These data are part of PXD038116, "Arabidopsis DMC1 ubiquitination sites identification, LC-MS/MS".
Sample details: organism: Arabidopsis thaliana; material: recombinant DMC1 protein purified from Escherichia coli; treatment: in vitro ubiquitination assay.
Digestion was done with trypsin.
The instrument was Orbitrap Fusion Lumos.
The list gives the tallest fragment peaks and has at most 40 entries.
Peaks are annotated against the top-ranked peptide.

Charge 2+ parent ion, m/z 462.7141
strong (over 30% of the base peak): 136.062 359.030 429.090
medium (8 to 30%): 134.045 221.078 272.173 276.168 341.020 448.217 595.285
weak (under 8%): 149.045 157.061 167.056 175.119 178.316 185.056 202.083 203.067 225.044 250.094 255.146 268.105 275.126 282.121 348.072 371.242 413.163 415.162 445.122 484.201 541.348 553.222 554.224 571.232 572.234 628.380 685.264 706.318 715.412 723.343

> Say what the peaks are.
mz,ion
175.12,y1 +R
276.17,y2 +T
448.22,y4 +GD
595.29,y5 +F
723.34,y6 +Q
202.08,b2 +SN
706.32,y6-NH3
185.06,b2-NH3

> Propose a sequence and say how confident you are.
SNQFGDTR (secure)

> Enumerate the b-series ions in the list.
b2.